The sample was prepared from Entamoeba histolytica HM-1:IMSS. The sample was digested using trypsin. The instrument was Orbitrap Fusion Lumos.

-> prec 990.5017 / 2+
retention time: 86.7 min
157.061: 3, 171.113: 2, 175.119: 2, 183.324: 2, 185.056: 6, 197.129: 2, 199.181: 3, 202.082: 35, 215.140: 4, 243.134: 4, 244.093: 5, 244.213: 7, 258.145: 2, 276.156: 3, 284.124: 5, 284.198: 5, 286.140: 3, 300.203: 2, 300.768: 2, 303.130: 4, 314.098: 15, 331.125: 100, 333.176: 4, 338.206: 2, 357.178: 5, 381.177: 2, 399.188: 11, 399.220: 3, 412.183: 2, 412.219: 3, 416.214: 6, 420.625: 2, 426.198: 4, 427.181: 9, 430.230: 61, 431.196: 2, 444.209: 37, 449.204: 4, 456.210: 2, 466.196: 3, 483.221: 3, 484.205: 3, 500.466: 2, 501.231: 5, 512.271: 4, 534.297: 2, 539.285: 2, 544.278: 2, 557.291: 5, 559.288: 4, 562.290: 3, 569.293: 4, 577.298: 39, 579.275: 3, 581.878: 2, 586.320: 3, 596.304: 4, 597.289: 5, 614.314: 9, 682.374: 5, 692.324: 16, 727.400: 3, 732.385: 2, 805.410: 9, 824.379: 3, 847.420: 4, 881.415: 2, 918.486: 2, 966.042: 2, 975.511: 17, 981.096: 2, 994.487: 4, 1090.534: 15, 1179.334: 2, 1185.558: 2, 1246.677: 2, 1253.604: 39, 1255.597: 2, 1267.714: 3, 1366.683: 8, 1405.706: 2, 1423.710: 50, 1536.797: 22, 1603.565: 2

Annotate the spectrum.
  171.11 internal IG
  185.06 b2-NH3
  202.08 b2
  215.14 internal EI-CO
  243.13 internal EI
  244.09 internal NE
  258.15 y2-H2O
  276.16 y2
  284.12 internal PGE
  284.20 internal IIG
  286.14 internal DGL
  303.13 a3
  314.10 b3-NH3
  331.13 b3
  333.18 y3
  357.18 internal NEI
  412.22 y4-H2O
  416.21 a4
  426.20 b4-H2O
  427.18 b4-NH3
  430.23 y4
  444.21 b4
  449.20 internal GIYD
  539.29 b5-H2O
  557.29 b5
  559.29 y5-H2O
  577.30 y5
  586.32 a6
  596.30 b6-H2O
  597.29 b6-NH3
  614.31 b6
  692.32 y6
  727.40 b7
  805.41 y7
  918.49 y8
  975.51 y9
  1090.53 y10
  1253.60 y11
  1366.68 y12
  1405.71 y13-H2O
  1423.71 y13
  1536.80 y14

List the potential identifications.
{"SNEIIGIYDGLLDFPGEK": "99%"}

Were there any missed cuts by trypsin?
None.